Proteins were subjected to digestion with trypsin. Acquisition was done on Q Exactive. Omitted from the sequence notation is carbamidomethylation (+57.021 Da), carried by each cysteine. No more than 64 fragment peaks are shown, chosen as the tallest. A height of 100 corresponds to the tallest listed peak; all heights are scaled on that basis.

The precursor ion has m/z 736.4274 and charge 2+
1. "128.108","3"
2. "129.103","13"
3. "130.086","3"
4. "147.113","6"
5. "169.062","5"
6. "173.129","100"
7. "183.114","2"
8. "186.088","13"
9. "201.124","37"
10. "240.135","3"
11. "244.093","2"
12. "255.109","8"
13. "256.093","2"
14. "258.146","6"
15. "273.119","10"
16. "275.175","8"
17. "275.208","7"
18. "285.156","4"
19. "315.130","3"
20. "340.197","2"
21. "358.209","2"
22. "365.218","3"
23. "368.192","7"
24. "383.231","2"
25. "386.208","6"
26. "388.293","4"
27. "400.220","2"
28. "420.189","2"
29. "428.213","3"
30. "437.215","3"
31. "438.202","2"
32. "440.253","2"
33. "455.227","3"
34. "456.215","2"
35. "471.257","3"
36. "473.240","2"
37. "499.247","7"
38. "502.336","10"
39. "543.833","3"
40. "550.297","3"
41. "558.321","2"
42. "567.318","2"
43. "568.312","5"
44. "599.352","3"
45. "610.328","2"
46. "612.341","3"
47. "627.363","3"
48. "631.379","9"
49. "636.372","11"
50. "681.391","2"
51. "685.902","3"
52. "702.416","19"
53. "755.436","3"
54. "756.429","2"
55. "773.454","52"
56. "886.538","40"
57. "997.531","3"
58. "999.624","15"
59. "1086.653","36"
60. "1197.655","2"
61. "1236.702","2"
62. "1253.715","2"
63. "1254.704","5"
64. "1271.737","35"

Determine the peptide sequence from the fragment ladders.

With a charge of 2+, the precursor at m/z 736.4274 amounts to 1470.840 Da as a neutral molecule.

y fragments, read from the C-terminus, starting with one water and one proton (19.018):
y1 147.113: +128.095 = K
y2 275.208: +128.095 = K
y3 388.293: +113.085 = L/I
y4 502.336: +114.043 = N
y5 631.379: +129.043 = E
y6 702.416: +71.037 = A
y7 773.454: +71.038 = A
y8 886.538: +113.084 = L/I
y9 999.624: +113.086 = L/I
y10 1086.653: +87.029 = S
y12 1271.737: +185.084 = tentatively A + N, or G + Q, order unknown
End of the y ladder to MH+: 200.11 = tentatively L/I + S, or T + V, order unknown

b series | from N-terminus | start H+ (1.007):
b2 201.124: +200.117 = tentatively L/I + S, or T + V, order unknown
b3 258.146: +57.022 = G
b4 386.208: +128.062 = Q
b5 473.240: +87.032 = S
b(n) 1197.655: +724.415 = a gap (residues unknown)
Taking water and the last b ion from MH+ leaves 256.18 = possibly K + K

Combined: <200.117>GQSLLAAENLKK. These steps give only the mass of each gap. I and L are not distinguished.

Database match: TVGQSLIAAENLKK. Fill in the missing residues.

200.117 Da is TV, whose residues add up to 200.116.
The peptide's calculated mass is 1470.841 Da.

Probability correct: 0.99
Interpreted peaks:
- 129.103: y1-H2O
- 130.086: y1-NH3
- 147.113: y1
- 173.129: a2
- 183.114: b2-H2O
- 186.088: int GQ
- 201.124: b2
- 240.135: b3-H2O
- 244.093: int EN
- 255.109: int GQS-H2O
- 258.146: b3
- 273.119: int GQS
- 275.208: y2
- 285.156: int VGQ
- 315.130: int AEN
- 358.209: a4
- 368.192: b4-H2O
- 386.208: b4
- 388.293: y3
- 428.213: int AENL
- 455.227: b5-H2O
- 456.215: b5-NH3
- 473.240: b5
- 502.336: y4
- 543.833: y10^2
- 568.312: b6-H2O
- 599.352: y11-NH3^2
- 627.363: y12-H2O^2
- 631.379: y5
- 636.372: y12^2
- 681.391: b7-H2O
- 685.902: y13^2
- 702.416: y6
- 755.436: y7-H2O
- 756.429: y7-NH3
- 773.454: y7
- 886.538: y8
- 999.624: y9
- 1086.653: y10
- 1197.655: b12
- 1253.715: y12-H2O
- 1254.704: y12-NH3
- 1271.737: y12